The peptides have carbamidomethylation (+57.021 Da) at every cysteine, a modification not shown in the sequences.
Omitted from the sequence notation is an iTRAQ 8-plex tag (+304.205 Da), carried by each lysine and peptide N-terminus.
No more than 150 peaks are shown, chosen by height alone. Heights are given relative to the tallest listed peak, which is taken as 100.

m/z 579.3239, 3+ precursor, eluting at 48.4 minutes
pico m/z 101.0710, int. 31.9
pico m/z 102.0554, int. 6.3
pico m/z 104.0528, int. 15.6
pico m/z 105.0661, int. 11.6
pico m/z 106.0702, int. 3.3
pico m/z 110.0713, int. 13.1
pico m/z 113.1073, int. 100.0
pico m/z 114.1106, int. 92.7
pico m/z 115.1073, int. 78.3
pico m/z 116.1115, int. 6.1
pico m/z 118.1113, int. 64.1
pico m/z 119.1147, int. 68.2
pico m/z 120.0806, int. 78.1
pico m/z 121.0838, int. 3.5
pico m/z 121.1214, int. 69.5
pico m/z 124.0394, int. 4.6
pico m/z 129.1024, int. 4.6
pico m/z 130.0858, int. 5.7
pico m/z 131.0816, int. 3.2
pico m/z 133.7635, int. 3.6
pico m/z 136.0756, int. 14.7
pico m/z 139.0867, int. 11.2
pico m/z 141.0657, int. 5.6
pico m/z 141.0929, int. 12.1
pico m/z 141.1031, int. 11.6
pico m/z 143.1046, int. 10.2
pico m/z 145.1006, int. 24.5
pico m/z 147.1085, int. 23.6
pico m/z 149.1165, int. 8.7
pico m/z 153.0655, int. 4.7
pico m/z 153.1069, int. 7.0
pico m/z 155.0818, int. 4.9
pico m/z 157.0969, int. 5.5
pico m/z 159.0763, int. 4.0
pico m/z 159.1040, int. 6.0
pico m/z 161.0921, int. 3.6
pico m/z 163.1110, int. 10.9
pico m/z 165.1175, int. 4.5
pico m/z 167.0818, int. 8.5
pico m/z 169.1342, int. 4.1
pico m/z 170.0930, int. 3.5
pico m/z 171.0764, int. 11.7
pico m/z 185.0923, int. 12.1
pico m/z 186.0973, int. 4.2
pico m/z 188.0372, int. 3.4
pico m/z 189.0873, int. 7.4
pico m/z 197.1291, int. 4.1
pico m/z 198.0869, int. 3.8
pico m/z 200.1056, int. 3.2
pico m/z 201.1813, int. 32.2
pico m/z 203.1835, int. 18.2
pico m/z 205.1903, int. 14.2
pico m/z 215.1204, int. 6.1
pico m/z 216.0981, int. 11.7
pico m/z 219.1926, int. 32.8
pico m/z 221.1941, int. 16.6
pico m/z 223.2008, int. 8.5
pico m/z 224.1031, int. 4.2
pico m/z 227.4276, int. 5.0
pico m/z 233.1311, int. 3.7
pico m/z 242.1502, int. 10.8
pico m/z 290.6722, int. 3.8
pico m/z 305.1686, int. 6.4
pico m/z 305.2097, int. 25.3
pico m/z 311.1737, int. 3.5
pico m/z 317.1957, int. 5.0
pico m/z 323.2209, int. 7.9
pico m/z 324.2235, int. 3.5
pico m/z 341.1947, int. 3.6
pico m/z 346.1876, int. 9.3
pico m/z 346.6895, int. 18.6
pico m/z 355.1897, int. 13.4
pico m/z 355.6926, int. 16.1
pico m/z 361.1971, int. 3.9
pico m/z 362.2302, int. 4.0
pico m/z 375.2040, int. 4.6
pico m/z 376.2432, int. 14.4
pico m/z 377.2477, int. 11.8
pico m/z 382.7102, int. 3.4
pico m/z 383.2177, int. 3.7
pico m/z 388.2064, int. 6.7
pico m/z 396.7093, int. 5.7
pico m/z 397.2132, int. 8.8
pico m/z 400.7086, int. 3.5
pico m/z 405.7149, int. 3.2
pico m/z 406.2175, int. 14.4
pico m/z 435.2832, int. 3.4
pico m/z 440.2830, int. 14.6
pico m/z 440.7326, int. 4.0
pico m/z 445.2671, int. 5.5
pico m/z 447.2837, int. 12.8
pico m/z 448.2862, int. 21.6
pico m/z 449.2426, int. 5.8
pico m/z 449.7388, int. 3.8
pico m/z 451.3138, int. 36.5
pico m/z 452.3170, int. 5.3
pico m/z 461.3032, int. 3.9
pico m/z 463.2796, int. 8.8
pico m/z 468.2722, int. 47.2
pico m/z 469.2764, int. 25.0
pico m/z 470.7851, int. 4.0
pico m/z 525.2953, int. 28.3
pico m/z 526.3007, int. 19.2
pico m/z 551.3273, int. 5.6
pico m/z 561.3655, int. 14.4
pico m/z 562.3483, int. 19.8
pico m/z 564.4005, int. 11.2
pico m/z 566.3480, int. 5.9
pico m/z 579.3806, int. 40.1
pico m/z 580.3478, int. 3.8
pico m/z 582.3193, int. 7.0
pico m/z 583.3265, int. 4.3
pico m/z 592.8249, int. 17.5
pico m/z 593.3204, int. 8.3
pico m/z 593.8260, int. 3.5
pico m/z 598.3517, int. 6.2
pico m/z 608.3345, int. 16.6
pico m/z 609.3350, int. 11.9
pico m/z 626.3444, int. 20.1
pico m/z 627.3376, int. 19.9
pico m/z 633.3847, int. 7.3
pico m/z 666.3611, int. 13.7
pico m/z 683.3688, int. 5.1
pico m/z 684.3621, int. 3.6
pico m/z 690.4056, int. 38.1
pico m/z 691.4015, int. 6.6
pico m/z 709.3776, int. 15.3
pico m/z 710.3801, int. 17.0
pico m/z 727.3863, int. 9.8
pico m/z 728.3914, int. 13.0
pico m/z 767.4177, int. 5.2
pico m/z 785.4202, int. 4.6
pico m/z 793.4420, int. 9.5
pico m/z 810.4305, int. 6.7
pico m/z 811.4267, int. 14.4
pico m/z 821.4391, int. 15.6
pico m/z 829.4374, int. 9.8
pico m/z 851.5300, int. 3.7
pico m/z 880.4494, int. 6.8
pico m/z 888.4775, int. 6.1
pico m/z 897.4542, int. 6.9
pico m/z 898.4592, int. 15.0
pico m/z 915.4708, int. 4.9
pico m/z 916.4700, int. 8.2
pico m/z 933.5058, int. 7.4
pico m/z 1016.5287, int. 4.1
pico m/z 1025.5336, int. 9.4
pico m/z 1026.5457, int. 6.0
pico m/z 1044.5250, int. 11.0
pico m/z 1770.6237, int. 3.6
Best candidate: GTLGGMFGM[Oxidation]LK
Match probability: 0.90
Precursor error: -7.1 ppm
Peak identities: 113.1073 = reporter | 114.1106 = reporter | 115.1073 = reporter | 121.1214 = reporter | 119.1147 = reporter | 118.1113 = reporter | 690.4056 = b5 | 451.3138 = y1 | 305.2097 = intact tag | 821.4391 = b6 | 104.0528 = imm M | 564.4005 = y2 | 1025.5336 = b8 | 463.2796 = b2 | 633.3847 = b4 | 116.1115 = reporter | 1026.5457 = b8 isotope | 445.2671 = b2-H2O | 452.3170 = y1 isotope | 362.2302 = b1 | 851.5300 = y5-CH4SO | 435.2832 = a2

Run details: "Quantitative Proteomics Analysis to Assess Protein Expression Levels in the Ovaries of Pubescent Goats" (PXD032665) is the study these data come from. Sample source (organism): Capra hircus. Conditions of this sample: strain: Anhui white goat; material: ovary; itraq mix: prepubertal and pubertal ovaries. Protease used: trypsin. MS used: Q Exactive HF.